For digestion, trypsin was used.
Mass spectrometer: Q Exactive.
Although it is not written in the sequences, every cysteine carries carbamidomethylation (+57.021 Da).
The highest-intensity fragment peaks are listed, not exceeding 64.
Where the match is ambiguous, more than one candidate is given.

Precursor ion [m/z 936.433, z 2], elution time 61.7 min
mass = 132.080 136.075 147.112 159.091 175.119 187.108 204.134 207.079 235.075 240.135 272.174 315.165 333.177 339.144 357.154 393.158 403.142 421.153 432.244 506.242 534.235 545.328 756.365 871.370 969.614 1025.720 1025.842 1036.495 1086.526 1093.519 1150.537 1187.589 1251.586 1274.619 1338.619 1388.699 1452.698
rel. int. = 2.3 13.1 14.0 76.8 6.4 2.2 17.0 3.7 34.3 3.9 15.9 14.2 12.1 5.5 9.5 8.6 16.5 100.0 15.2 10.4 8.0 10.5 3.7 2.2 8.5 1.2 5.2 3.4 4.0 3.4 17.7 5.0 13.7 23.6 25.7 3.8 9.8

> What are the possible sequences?
M(+15.99)SWISTGGGASM(+15.99)ELVEGK 0.99

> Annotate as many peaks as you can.
147.11 y1 | 159.09 imm. W | 187.11 y2-NH3 | 204.13 y2 | 207.08 a2 | 235.08 b2 | 315.17 y3-H2O | 333.18 y3 | 357.15 b3-CH4SO | 393.16 a3 | 403.14 b3-H2O | 421.15 b3 | 432.24 y4 | 506.24 a4 | 534.24 b4 | 545.33 y5 | 1036.50 y10 | 1093.52 y11 | 1150.54 y12 | 1187.59 y13-CH4SO | 1251.59 y13 | 1274.62 y14-CH4SO | 1338.62 y14

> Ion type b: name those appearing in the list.
b2, b3 and b4.

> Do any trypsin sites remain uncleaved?
No.